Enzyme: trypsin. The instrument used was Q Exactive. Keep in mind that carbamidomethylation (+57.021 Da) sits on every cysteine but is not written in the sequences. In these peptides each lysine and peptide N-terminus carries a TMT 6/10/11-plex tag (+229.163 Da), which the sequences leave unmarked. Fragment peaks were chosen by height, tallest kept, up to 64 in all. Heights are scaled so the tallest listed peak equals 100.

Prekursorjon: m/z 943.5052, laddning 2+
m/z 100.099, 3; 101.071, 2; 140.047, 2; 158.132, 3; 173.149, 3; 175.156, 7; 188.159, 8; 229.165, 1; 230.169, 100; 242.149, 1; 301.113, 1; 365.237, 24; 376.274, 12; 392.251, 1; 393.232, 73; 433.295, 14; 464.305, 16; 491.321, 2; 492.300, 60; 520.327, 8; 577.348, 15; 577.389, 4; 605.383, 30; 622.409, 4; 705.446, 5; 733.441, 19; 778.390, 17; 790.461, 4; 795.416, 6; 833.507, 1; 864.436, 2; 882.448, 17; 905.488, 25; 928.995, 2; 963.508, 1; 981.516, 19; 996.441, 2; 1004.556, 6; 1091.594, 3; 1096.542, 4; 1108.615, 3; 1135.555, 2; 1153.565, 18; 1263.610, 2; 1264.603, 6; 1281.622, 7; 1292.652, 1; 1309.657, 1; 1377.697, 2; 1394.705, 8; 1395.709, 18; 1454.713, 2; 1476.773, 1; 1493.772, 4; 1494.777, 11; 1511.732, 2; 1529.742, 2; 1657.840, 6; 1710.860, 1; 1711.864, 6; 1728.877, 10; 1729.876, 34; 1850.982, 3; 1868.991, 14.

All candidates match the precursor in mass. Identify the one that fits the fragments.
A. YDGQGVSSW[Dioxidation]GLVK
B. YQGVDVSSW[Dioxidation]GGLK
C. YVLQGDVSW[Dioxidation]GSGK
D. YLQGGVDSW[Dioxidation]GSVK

Best fit: C
Matched b and y ions: 3 for A, 3 for B, 21 for C and 3 for D.

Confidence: 90%
Explained peaks:
| m/z | ion |
|---|---|
| 101.071 | Imm-Q |
| 230.169 | tag ion |
| 242.149 | internal LQ |
| 301.113 | internal QGD |
| 365.237 | a1 |
| 376.274 | y1 |
| 393.232 | b1 |
| 433.295 | y2 |
| 464.305 | a2 |
| 492.300 | b2 |
| 520.327 | y3 |
| 577.348 | y4 |
| 577.389 | a3 |
| 605.383 | b3 |
| 705.446 | a4 |
| 733.441 | b4 |
| 778.390 | y5-NH3 |
| 790.461 | b5 |
| 795.416 | y5 |
| 864.436 | y6-H2O |
| 882.448 | y6 |
| 905.488 | b6 |
| 963.508 | y7-H2O |
| 981.516 | y7 |
| 1004.556 | b7 |
| 1091.594 | b8 |
| 1096.542 | y8 |
| 1135.555 | y9-H2O |
| 1153.565 | y9 |
| 1263.610 | y10-H2O |
| 1264.603 | y10-NH3 |
| 1281.622 | y10 |
| 1309.657 | b9 |
| 1394.705 | y11 |
| 1493.772 | y12 |